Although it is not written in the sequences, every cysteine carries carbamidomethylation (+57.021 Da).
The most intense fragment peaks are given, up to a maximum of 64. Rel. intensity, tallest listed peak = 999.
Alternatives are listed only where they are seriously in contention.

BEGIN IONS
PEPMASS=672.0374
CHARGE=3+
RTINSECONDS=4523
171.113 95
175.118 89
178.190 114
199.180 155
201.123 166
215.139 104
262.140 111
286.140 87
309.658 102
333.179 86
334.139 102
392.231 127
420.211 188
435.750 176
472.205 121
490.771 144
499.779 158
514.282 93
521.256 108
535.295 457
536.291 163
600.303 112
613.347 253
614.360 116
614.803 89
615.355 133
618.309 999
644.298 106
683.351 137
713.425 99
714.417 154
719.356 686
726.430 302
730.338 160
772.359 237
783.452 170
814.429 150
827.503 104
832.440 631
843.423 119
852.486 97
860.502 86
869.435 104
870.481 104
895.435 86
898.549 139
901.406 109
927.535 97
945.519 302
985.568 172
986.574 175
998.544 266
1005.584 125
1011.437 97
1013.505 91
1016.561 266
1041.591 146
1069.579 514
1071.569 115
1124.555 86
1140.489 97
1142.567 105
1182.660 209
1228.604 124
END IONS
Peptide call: RPLM[Oxidation]VLGSQALLTPTSADK (prob. 99%)
PTMs: oxidation on M4
Calculated monoisotopic mass: 2013.0929 Da
Matched intensity: 66%
Cleavages seen: 14 of 18
Protein's organism: Homo sapiens
Residues whose order the peaks leave open: R1-M4, D18-K19
Fragment assignments:
m/z 171.113: int. LG
m/z 175.118: b3-18^2
m/z 215.139: int. LT
m/z 262.140: y2
m/z 286.140: int. PTS
m/z 309.658: y6^2
m/z 333.179: y3
m/z 392.231: b7^2
m/z 420.211: y4
m/z 435.750: b8^2
m/z 472.205: int. PTSAD
m/z 490.771: b9-18^2
m/z 499.779: b9^2
m/z 514.282: b4
m/z 521.256: y5
m/z 535.295: b10^2
m/z 600.303: y6-18
m/z 613.347: b5
m/z 618.309: y6
m/z 719.356: y7
m/z 726.430: b6
m/z 783.452: b7
m/z 814.429: y8-18
m/z 832.440: y8
m/z 852.486: b8-18
m/z 870.481: b8
m/z 945.519: y9
m/z 998.544: b9
m/z 1005.584: b10-64
m/z 1016.561: y10
m/z 1041.591: a10
m/z 1069.579: b10
m/z 1182.660: b11

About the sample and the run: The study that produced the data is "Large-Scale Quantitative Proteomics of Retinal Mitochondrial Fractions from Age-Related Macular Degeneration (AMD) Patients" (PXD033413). Species: Homo sapiens. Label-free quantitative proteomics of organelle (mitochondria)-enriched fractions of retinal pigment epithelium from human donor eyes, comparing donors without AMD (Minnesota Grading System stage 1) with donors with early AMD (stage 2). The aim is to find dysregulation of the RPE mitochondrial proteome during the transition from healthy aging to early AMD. Digested with trypsin. MS/MS acquired on Orbitrap Fusion Lumos.